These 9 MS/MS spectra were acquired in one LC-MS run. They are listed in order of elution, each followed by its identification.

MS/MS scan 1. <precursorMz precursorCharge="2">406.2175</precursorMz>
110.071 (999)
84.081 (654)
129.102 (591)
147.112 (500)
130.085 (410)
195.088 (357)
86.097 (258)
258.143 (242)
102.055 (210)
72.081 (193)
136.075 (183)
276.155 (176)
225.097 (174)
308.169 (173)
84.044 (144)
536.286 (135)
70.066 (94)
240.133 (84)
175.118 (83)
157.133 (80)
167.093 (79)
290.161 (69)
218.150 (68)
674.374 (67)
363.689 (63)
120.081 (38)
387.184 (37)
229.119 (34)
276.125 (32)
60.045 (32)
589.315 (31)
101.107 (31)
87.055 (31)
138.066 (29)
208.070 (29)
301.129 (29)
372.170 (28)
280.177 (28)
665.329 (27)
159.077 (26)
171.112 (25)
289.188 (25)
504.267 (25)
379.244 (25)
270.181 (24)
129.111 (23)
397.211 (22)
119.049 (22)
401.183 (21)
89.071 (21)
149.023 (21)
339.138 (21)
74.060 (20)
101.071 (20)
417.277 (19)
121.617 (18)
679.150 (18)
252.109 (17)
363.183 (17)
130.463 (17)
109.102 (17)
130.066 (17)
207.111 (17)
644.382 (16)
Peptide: HGIVEEK (99%)
Cleavages seen: 5 of 6
Peak labels: y1 147.11 | y2 276.16 | y4 504.27 | y6 674.37 | b2 195.09 | b3 308.17 | b5 536.29 | b6 665.33 | y1-H2O 129.10 | y1-NH3 130.09 | y2-H2O 258.14 | y3-H2O 387.18 | b3-H2O 290.16 | a2 167.09 | a3 280.18 | precursor-H2O++ 397.21 | int. GI 171.11 | int. VE 229.12 | int. GIV 270.18 | immonium V 72.08 | immonium E-H2O 84.04 | immonium K-NH3 84.08 | immonium L/I 86.10 | immonium K 101.11 | immonium E 102.06 | immonium H 110.07

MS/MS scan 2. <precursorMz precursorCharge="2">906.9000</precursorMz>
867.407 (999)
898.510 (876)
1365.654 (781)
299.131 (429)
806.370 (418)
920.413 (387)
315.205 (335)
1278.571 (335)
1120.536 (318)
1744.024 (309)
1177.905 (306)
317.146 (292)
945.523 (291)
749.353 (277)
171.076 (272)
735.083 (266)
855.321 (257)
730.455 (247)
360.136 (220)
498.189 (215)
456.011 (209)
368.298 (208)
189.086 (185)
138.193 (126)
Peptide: STQMSGTSLNGNGNTESK (90%)
Cleavages seen: 8 of 17
Peak labels: y7 749.35 | y8 806.37 | y9 920.41 | y11 1120.54 | y13 1278.57 | y14 1365.65 | b2 189.09 | b3 317.15 | b2-H2O 171.08 | b3-H2O 299.13

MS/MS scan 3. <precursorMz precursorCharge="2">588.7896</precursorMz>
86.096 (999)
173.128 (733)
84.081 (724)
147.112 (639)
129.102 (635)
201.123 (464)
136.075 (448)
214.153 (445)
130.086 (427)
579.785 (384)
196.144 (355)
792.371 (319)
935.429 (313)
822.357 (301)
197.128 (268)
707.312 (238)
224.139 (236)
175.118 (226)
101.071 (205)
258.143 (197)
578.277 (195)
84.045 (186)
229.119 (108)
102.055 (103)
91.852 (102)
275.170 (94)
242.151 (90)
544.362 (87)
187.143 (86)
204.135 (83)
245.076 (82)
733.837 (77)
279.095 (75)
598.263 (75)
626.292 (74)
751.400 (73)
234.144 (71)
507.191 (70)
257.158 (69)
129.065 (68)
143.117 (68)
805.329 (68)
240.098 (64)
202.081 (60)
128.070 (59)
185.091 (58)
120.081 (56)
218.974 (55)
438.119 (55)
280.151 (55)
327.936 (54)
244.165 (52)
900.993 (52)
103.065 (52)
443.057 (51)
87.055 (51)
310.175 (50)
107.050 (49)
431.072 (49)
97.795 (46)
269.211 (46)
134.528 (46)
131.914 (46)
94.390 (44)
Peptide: QLLDESSEQK (99%)
Cleavages seen: 6 of 9
Peak labels: y1 147.11 | y2 275.17 | y5 578.28 | y6 707.31 | y7 822.36 | y8 935.43 | b2 242.15 | y1-H2O 129.10 | y1-NH3 130.09 | y2-H2O 257.16 | y2-NH3 258.14 | y7-NH3 805.33 | b2-H2O 224.14 | a1 101.07 | a2 214.15 | precursor-H2O++ 579.79 | int. LD-CO 201.12 | int. LD 229.12 | int. DE 245.08 | immonium E-H2O 84.05 | immonium K-NH3 84.08 | immonium L/I 86.10 | immonium E 102.06

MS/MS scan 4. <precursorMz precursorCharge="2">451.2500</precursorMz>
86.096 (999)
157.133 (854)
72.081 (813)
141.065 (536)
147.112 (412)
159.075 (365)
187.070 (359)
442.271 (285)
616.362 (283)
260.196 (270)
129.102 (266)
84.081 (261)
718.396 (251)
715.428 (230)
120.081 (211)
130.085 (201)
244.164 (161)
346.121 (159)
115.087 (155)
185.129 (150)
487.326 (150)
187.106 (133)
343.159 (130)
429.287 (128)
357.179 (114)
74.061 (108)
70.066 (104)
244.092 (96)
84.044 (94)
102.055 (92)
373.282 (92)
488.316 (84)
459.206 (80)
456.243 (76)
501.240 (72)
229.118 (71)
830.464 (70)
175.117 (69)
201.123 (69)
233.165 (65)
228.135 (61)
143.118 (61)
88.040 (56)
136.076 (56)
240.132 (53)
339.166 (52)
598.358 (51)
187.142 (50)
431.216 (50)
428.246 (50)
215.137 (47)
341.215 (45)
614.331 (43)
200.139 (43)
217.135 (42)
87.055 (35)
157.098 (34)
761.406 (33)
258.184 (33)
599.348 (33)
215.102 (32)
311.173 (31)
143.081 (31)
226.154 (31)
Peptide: ADVENLLK (99%)
Cleavages seen: 7 of 7
Peak labels: y1 147.11 | y2 260.20 | y3 373.28 | y4 487.33 | y4++ 244.16 | y5 616.36 | y6 715.43 | y7 830.46 | b2 187.07 | y1-H2O 129.10 | y1-NH3 130.09 | y5-H2O 598.36 | y5-NH3 599.35 | a2 159.08 | int. DV-CO 187.11 | int. NL-CO 200.14 | int. VE-CO 201.12 | int. DV 215.10 | int. NL 228.14 | int. VE 229.12 | int. EN 244.09 | int. ENL-H2O 339.17 | int. NLL 341.22 | int. VEN 343.16 | int. ENL 357.18 | int. VENL 456.24 | immonium V 72.08 | immonium E-H2O 84.04 | immonium K-NH3 84.08 | immonium L/I 86.10 | immonium N 87.06 | immonium D 88.04 | immonium E 102.06

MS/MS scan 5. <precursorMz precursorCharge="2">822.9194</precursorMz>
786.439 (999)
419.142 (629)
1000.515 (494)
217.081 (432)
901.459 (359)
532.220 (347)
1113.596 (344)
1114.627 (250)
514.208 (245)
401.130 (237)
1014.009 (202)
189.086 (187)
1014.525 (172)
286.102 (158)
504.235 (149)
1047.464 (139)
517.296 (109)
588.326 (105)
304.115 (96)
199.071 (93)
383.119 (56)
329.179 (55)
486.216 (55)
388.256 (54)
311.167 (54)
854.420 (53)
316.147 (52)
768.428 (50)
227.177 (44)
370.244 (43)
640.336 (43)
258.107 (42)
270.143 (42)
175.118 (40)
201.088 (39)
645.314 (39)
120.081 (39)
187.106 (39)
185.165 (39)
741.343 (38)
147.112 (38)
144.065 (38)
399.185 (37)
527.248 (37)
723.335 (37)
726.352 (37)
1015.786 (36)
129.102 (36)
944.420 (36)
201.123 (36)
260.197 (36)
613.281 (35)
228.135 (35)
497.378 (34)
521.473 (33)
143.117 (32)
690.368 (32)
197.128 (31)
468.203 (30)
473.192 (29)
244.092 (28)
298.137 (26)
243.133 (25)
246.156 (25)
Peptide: DTSDIIVDPTAEQLK (99%)
Cleavages seen: 12 of 14
Peak labels: y1 147.11 | y2 260.20 | y3 388.26 | y4 517.30 | y5 588.33 | y7 786.44 | y8 901.46 | y9 1000.52 | y10 1113.60 | b2 217.08 | b3 304.12 | b4 419.14 | b5 532.22 | b6 645.31 | y1-H2O 129.10 | y3-H2O 370.24 | y7-H2O 768.43 | b2-H2O 199.07 | b3-H2O 286.10 | b4-H2O 401.13 | b5-H2O 514.21 | b7-H2O 726.35 | a2 189.09 | int. AE 201.09 | int. II 227.18 | int. EQ 258.11 | int. PTA 270.14 | int. SDI-H2O 298.14 | int. SDI 316.15 | int. PTAE 399.19 | int. PTAEQ 527.25

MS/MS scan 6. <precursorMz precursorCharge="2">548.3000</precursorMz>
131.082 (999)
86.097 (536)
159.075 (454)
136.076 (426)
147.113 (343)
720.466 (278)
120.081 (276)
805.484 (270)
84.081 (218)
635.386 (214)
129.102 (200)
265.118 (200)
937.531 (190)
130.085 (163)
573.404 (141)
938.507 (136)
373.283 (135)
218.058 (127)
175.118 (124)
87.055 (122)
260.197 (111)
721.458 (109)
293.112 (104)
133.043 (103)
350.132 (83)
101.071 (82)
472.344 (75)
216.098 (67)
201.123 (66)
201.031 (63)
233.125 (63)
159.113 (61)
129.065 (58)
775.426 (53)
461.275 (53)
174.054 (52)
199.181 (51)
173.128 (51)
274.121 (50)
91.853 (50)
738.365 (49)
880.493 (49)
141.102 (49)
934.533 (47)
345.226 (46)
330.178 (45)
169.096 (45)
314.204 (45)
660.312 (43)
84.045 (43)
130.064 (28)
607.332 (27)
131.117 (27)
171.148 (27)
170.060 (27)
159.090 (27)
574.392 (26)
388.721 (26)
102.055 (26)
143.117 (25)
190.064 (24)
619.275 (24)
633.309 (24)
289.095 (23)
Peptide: SAGC(cam)FTVLLK (90%)
Cleavages seen: 8 of 9
Peak labels: y1 147.11 | y2 260.20 | y3 373.28 | y4 472.34 | y5 573.40 | y6 720.47 | y7 880.49 | y8 937.53 | b2 159.08 | b3 216.10 | y1-H2O 129.10 | y1-NH3 130.09 | a2 131.08 | int. AG-CO 101.07 | int. AG 129.07 | int. TV-CO 173.13 | int. GC(cam)-CO 190.06 | int. TV 201.12 | int. GC(cam) 218.06 | int. AGC(cam) 289.10 | int. FTVL 461.28 | immonium K-NH3 84.08 | immonium L/I 86.10 | immonium F 120.08 | immonium C(cam) 133.04

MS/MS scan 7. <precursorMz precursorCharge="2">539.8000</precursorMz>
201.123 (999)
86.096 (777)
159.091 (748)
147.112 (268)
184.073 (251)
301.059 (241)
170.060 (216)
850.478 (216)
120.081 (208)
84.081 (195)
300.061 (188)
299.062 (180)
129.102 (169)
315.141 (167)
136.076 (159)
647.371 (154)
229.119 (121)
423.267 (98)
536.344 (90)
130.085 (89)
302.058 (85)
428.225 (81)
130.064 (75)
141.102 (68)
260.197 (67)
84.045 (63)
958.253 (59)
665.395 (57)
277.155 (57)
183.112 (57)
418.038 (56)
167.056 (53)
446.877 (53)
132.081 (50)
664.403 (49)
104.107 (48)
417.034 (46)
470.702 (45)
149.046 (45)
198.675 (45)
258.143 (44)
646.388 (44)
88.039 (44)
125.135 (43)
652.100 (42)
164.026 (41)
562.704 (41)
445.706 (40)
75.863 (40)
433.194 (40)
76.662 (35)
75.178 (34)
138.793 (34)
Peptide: DLWQLYIK (99%)
Cleavages seen: 6 of 7
Peak labels: y1 147.11 | y2 260.20 | y3 423.27 | y4 536.34 | y5 664.40 | y6 850.48 | b2 229.12 | y1-H2O 129.10 | y1-NH3 130.09 | y5-NH3 647.37 | a1 88.04 | a2 201.12 | int. LY 277.16 | immonium Q-NH3 84.05 | immonium K-NH3 84.08 | immonium L/I 86.10 | immonium Y 136.08 | immonium W 159.09

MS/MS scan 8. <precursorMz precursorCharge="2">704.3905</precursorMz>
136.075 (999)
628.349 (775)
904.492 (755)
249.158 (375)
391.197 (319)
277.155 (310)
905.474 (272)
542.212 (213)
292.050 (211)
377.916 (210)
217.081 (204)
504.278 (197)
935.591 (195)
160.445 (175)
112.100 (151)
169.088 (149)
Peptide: LYNIYLPWAVR (90%)
Cleavages seen: 4 of 10
Peak labels: y5 628.35 | y7 904.49 | b2 277.16 | b3 391.20 | b4 504.28 | a2 249.16 | immonium Y 136.08

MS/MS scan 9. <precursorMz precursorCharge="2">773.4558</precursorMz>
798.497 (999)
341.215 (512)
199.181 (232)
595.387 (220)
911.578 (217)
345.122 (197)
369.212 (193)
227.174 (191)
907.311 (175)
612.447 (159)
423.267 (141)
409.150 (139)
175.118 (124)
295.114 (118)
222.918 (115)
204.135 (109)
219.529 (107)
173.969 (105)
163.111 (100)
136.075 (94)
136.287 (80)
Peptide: ILNYMIPTGLILGK (90%)
Cleavages seen: 5 of 13
Peak labels: y2 204.14 | y8 798.50 | y9 911.58 | b2 227.17 | b3 341.22 | a2 199.18 | int. IPTG 369.21 | int. NYM 409.15 | immonium Y 136.08

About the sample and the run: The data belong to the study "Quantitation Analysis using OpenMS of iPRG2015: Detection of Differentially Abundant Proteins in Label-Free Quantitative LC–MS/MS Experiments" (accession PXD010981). The sample originates from Saccharomyces cerevisiae. Conditions of this sample: strain: S288c (ATCC 204508); material: tryptic digest of whole cells with spiked-in protein digests; spike-in mixture: sample 1. Protease for the digest: trypsin. The mass spectrometer used was Q Exactive, with HCD as the fragmentation method.